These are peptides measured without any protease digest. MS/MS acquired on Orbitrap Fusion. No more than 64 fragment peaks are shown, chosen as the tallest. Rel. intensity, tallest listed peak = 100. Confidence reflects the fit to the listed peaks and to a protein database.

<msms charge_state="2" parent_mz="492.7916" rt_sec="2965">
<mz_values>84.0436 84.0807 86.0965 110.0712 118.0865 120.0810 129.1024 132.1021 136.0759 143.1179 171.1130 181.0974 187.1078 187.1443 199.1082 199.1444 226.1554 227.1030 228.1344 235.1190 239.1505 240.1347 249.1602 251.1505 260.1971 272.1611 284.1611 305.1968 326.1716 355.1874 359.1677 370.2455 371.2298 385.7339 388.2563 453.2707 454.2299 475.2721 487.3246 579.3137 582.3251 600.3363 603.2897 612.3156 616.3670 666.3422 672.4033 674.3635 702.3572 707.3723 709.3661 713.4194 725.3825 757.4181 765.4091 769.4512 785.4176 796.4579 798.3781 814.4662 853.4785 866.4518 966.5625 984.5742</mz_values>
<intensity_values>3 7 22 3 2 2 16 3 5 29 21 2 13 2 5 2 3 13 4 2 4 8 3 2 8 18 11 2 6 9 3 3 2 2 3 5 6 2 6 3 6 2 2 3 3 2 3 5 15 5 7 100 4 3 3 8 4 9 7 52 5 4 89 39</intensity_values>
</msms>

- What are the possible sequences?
  GLTPEVQKI - almost certain

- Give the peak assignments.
  132.1021 = y1, 260.1971 = y2, 388.2563 = y3, 487.3246 = y4, 616.3670 = y5, 713.4194 = y6, 814.4662 = y7, 171.1130 = b2, 272.1611 = b3, 725.3825 = b7, 853.4785 = b8, 370.2455 = y3-H2O, 371.2298 = y3-NH3, 796.4579 = y7-H2O, 579.3137 = b6-H2O, 707.3723 = b7-H2O, 143.1179 = a2, 984.5742 = precursor, 181.0974 = internal-TP-H2O, 199.1082 = internal-TP, 227.1030 = internal-PE, 228.1344 = internal-VQ, 326.1716 = internal-PEV, 454.2299 = internal-PEVQ, 582.3251 = internal-PEVQK, 84.0436 = imm. E-H2O, 84.0807 = imm. K-NH3, 86.0965 = imm. L/I

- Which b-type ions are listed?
  b2, b3, b7 and b8.